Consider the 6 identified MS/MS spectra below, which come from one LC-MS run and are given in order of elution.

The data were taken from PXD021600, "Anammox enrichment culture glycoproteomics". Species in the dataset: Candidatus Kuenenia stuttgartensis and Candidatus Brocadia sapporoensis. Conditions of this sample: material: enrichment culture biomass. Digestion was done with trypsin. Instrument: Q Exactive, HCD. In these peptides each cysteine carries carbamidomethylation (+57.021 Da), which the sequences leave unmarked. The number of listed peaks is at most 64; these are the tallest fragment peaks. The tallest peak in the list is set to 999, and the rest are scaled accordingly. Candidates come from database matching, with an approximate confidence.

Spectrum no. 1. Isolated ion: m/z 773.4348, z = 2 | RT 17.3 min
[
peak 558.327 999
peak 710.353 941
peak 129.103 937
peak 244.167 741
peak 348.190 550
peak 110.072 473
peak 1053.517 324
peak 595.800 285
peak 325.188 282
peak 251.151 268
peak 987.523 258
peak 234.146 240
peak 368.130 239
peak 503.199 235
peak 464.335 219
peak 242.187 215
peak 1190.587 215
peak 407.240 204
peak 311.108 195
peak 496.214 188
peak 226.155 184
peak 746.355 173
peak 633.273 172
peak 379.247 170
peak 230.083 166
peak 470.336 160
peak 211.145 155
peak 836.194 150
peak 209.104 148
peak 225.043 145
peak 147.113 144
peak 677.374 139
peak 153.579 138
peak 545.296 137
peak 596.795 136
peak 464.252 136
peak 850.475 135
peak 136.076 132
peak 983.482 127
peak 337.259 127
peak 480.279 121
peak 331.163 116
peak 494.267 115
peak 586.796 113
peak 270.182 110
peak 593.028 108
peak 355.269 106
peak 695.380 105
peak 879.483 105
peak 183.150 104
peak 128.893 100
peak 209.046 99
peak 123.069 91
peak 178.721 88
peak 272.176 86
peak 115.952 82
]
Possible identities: {"LKLHADTAHPINSK via the M+1 peak": "99%"}
Theoretical neutral mass: 1543.8471 Da
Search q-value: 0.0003
Organism: Kuenenia stuttgartiensis
Peak identities:
y5 558.327
y1-H2O 129.103
y3 348.190
Imm-H 110.072
y10 1053.517
y11(2+) 595.800
int. PIN 325.188
b9 987.523
y2 234.146
b2 242.187
y11 1190.587
int. KLH 379.247
y1 147.113
y6-H2O 677.374
b8 850.475
b3-H2O 337.259
y3-NH3 331.163
b9(2+) 494.267
y11-H2O(2+) 586.796
b3 355.269
y6 695.380

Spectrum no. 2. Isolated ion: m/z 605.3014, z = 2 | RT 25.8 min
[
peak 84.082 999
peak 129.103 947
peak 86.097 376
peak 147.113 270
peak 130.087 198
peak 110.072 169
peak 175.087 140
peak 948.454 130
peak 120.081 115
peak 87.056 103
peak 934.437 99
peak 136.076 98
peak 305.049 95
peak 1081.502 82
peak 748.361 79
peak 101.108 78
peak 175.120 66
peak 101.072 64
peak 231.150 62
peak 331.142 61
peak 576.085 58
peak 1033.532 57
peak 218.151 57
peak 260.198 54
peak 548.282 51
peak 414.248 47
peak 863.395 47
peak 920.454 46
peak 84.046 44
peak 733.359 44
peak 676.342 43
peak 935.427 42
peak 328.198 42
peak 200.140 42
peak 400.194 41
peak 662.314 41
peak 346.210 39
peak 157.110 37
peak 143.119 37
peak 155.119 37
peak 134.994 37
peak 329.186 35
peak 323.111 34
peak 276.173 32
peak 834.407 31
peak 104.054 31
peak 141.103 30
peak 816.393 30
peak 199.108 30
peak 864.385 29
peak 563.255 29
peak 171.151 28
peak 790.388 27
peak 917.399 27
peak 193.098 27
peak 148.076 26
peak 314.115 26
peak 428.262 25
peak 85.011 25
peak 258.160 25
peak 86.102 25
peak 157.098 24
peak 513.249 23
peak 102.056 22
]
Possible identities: {"KFADAEW(ox)QAK": "90%"}
Theoretical neutral mass: 1208.5826 Da
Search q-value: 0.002
Peak identities:
Imm-K-NH3 84.082
y1-H2O 129.103
y1 147.113
y1-NH3 130.087
Imm-F 120.081
y8 934.437
y9 1081.502
y6 748.361
a1 101.108
Imm-Q 101.072
y2 218.151
y4 548.282
y7 863.395
Imm-E-H2O 84.046
y3-H2O 328.198
y2-H2O 200.140
b6 662.314
y3 346.210
y3-NH3 329.186
b2 276.173
b7 864.385
y8-NH3 917.399
b2-H2O 258.160
Imm-E 102.056

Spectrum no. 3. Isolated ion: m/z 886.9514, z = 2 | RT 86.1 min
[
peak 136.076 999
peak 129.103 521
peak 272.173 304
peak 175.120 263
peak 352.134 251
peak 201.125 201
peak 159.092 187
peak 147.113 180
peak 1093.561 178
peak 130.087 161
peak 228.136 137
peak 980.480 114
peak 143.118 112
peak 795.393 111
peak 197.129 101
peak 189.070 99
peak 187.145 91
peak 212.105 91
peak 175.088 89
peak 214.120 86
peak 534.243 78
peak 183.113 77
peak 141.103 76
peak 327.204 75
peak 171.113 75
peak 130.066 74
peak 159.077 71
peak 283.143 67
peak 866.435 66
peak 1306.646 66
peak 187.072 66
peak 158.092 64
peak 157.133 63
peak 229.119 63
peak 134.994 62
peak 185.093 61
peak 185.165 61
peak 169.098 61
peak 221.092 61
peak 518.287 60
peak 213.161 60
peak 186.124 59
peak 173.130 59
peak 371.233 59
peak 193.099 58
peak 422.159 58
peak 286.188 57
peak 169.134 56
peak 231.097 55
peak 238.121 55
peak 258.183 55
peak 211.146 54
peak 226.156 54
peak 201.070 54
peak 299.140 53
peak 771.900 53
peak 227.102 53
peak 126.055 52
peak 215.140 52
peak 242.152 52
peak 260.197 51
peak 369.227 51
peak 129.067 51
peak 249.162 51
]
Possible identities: {"MGYLNVINAGGYEEIK via the M+2 peak": "98%"}
Theoretical neutral mass: 1769.8658 Da
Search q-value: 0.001
Organism: Kuenenia stuttgartiensis
Peak identities:
Imm-Y 136.076
y1-H2O 129.103
b3 352.134
y1 147.113
y10 1093.561
y1-NH3 130.087
y9 980.480
y7 795.393
b2 189.070
int. LNV 327.204
y8 866.435
y12 1306.646
y4 518.287
y3-H2O 371.233
int. YEE 422.159
y2 260.197

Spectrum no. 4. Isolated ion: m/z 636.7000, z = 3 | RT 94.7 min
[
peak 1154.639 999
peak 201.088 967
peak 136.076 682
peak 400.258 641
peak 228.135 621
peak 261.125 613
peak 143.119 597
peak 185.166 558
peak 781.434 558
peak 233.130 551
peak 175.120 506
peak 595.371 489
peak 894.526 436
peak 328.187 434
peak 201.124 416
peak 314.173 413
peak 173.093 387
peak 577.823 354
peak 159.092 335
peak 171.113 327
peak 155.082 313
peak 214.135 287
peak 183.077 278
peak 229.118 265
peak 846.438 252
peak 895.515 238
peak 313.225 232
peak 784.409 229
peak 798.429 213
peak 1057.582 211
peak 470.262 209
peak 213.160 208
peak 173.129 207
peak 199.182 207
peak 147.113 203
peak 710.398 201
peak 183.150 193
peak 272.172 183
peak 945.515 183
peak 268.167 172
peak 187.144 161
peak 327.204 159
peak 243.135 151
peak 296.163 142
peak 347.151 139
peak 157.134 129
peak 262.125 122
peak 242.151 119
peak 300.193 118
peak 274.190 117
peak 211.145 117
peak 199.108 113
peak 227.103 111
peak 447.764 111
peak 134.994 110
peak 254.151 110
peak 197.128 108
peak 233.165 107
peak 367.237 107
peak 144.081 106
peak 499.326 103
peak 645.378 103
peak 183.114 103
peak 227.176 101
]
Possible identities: {"EALVGIGIPYIADAHLVR via the M+1 peak": "99%"}
Theoretical neutral mass: 1906.0676 Da
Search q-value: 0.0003
Organism: Kuenenia stuttgartiensis
Peak identities:
y10 1154.639
b2 201.088
Imm-Y 136.076
int. GIG 228.135
y7 781.434
y1 175.120
y5 595.371
y8 894.526
b3 314.173
a2 173.093
y10(2+) 577.823
b2-H2O 183.077
y9 1057.582
b5 470.262
y6 710.398
int. GIP 268.167
int. VGIG 327.204
b3-H2O 296.163
y2 274.190
y8(2+) 447.764

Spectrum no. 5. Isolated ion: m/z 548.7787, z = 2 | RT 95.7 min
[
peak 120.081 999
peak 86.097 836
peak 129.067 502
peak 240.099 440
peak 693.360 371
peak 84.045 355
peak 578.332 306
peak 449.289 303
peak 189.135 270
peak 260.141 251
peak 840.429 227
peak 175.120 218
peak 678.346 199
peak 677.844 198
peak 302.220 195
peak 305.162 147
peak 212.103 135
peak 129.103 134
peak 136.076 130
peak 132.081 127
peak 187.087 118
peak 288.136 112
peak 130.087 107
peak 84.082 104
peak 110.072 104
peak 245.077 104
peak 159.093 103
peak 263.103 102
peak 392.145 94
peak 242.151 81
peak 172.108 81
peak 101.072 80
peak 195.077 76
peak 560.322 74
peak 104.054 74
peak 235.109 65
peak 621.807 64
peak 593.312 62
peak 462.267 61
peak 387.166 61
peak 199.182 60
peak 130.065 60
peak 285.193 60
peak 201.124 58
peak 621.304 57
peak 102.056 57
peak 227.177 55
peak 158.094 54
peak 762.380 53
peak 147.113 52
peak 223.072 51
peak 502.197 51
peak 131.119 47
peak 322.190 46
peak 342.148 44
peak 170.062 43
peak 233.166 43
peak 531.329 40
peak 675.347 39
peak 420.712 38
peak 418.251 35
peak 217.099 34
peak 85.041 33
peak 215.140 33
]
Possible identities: {"QQFDEFLR(me)": "90%"}
Theoretical neutral mass: 1095.5349 Da
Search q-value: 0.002
Organism: Kuenenia stuttgartiensis
Peak identities:
Imm-F 120.081
Imm-L/I 86.097
b2-NH3 240.099
y5 693.360
Imm-E-H2O 84.045
y4 578.332
y3 449.289
y1 189.135
y6 840.429
y2 302.220
int. DE 245.077
int. FD 263.103
int. FDE 392.145
y1-NH3 172.108
a1 101.072
y4-H2O 560.322
int. FD-CO 235.109
b3-NH3 387.166
y2-NH3 285.193
Imm-E 102.056
b4-NH3 502.197
y5-H2O 675.347

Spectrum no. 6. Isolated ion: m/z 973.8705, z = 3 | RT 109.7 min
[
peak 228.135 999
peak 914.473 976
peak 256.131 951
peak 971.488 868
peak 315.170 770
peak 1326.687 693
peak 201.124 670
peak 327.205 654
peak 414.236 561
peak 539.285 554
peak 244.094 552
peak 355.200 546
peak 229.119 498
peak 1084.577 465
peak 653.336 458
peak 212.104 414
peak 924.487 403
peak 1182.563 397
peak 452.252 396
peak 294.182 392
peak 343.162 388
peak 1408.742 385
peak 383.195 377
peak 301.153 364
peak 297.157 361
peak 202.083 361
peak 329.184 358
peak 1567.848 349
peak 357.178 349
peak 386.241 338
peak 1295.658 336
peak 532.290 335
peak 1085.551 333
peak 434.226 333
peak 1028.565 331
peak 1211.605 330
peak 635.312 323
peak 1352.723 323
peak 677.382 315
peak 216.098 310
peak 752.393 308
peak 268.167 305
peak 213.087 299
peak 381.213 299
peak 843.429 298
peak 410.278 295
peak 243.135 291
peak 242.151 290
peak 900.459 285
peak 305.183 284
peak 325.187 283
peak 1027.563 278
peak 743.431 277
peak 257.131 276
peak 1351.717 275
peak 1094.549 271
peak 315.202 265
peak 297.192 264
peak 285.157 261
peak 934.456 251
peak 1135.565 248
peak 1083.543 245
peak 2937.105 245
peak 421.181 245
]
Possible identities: {"RDIFPLGDILADALGPGLLGEAVYSAFK via the M+1 peak": "90%"}
Theoretical neutral mass: 2917.5589 Da
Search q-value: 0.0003
Organism: Kuenenia stuttgartiensis
Peak identities:
b8 914.473
y9 971.488
b5(2+) 315.170
b12 1326.687
y10 1084.577
int. GPG 212.104
y4 452.252
y2 294.182
y14 1408.742
int. PLGD 383.195
b15 1567.848
int. DALG 357.178
b4 532.290
b9 isotope 1028.565
y13 isotope 1352.723
int. PLG 268.167
int. ALG 242.151
int. LGPG 325.187
b9 1027.563
y13 1351.717